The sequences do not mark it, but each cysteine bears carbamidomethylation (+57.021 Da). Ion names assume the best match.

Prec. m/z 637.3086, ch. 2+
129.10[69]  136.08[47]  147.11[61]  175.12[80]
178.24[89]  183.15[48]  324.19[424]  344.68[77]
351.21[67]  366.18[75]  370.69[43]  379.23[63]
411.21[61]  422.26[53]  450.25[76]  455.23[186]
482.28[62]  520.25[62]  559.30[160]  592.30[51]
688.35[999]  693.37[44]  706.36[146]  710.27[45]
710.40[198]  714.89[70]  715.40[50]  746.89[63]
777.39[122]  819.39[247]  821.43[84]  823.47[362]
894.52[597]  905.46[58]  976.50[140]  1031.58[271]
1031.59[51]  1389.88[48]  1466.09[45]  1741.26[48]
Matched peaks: 129.10 y(1)-H2O, 147.11 y(1), 324.19 b(3), 344.68 y(7)^2, 455.23 b(4), 520.25 y(5), 688.35 y(7), 819.39 y(8)
Interpretation: [Gln->pyro-Glu]-QIVMMPAGGMQK [strong, 90%]
Chemical formula: C54H92N14O15S3
Calculated mass: 1272.6029 Da
Explained intensity: 38%
Cleavages seen: 5 of 11
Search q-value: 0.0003
Species: Trichoplusia ni

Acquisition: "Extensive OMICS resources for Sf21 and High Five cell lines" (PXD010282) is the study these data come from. Species in the dataset: Spodoptera frugiperda and Trichoplusia ni. Sample details: strain: High Five; material: cells; extract: tryptic peptides, high pH reversed-phase prefractionated; method: MaxQuant Andromeda peak list, HCD FTMS. Digestion enzyme: trypsin. Fragment m/z values are singly charged equivalents where a charge could be assigned, and as recorded otherwise.